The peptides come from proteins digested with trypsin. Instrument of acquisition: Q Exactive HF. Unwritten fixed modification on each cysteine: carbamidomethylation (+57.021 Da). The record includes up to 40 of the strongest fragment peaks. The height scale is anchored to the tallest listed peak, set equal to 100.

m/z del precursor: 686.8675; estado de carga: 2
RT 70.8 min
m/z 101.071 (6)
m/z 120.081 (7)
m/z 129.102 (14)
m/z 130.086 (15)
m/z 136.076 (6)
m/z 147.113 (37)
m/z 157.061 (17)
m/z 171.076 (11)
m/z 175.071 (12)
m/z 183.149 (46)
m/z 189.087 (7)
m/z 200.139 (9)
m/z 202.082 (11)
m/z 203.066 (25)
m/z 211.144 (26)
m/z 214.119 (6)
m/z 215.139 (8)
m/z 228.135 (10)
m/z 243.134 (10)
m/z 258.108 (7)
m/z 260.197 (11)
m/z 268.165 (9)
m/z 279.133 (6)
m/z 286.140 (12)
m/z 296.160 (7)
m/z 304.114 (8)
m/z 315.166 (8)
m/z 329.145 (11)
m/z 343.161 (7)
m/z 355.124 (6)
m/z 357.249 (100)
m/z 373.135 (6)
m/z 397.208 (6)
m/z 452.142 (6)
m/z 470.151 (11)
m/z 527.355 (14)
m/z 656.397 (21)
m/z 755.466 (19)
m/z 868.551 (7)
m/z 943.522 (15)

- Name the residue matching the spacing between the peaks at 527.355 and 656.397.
  A residue mass of 129.043, that of glutamate (E), matches the observed gap of 129.042.

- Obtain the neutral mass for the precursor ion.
  Take the m/z, subtract 1.00728, multiply what remains by 2, and you get 1371.720 Da.

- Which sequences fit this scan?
  SDTSNLVEGLPIK (prob. 99%)

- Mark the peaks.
  y3 at 357.249, int LP-CO at 183.149, y1 at 147.113, int LP at 211.144, b2 at 203.066, y6 at 656.397, y7 at 755.466, y1-NH3 at 130.086, y1-H2O at 129.102, y5 at 527.355, int VEG at 286.140, a2 at 175.071, y2 at 260.197, int TS-H2O at 171.076, int SN at 202.082, int NL at 228.135, int GLP at 268.165, int NL-CO at 200.139, b3 at 304.114, int SNL at 315.166, y8 at 868.551, int TS at 189.087, int EGLP at 397.208, b4-H2O at 373.135